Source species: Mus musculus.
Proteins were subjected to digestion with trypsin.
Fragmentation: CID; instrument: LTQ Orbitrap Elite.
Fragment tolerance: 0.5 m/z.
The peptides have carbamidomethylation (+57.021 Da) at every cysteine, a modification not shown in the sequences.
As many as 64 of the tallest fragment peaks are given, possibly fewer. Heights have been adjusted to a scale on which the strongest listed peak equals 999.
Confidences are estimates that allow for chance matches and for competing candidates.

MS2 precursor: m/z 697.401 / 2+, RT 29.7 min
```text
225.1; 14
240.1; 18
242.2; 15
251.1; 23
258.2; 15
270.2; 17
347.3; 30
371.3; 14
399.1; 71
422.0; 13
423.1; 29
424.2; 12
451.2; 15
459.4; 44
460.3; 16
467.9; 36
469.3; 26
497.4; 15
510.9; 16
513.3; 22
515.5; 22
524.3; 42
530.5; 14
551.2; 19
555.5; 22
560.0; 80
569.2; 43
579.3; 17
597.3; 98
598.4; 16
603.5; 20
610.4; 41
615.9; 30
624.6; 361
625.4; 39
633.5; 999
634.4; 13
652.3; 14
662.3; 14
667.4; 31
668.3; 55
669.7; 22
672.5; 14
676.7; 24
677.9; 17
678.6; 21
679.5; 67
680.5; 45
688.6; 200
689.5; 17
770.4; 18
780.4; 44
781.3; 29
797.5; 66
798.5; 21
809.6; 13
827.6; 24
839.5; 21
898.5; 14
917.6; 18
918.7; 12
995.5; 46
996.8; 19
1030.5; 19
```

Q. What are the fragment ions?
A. 347.3 y3, 597.3 y5, 839.5 y7, 995.5 y8, 399.1 b3, 555.5 b4, 668.3 b5, 797.5 b6, 624.6 b10^2, 780.4 b6-NH3, 688.6 p-H2O^2, 598.4 y5 13C, 781.3 b6-NH3 13C, 798.5 b6 13C

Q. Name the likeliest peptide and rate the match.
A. RLERLEHLAEK, firm

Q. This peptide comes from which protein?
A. Alpha-actinin-2 (Actn2, Q9JI91), residues 395 to 405.